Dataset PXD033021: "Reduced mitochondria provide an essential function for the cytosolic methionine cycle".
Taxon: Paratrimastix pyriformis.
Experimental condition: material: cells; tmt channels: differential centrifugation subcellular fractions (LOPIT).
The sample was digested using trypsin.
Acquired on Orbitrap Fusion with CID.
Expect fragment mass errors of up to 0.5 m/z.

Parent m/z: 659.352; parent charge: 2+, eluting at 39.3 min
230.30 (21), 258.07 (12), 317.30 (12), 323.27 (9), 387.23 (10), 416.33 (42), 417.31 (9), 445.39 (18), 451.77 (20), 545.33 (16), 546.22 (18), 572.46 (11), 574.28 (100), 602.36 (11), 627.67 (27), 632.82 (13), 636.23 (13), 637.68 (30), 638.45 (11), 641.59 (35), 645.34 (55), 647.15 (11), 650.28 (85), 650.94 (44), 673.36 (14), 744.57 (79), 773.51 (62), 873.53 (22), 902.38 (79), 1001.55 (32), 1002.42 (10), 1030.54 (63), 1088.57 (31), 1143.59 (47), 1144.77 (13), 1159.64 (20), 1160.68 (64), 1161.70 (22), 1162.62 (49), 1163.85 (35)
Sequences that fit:
* [TMT6plex]-SQEAQEQIR (confident, 99%)
Mods: a TMT 6/10/11-plex tag on the N-terminus
Elemental formula: C51[13C]4H93N16[15N]O20
Theoretical neutral mass: 1316.6887 Da
Bonds covered: 8 of 8
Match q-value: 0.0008
From protein: Phosphoglycerate dehydrogenase (PAPYR_6384, A0ABQ8UHT1)
Position in protein: 34-42
Species: Paratrimastix pyriformis
Explained peaks:
m/z 317.30: b1
m/z 416.33: y3
m/z 445.39: b2
m/z 545.33: y4
m/z 546.22: a3
m/z 574.28: b3
m/z 645.34: b4
m/z 650.28: precursor-18^2+
m/z 673.36: y5
m/z 744.57: y6
m/z 773.51: b5
m/z 873.53: y7
m/z 902.38: b6
m/z 1001.55: y8
m/z 1002.42: y8 13C
m/z 1030.54: b7
m/z 1143.59: b8
m/z 1144.77: b8 13C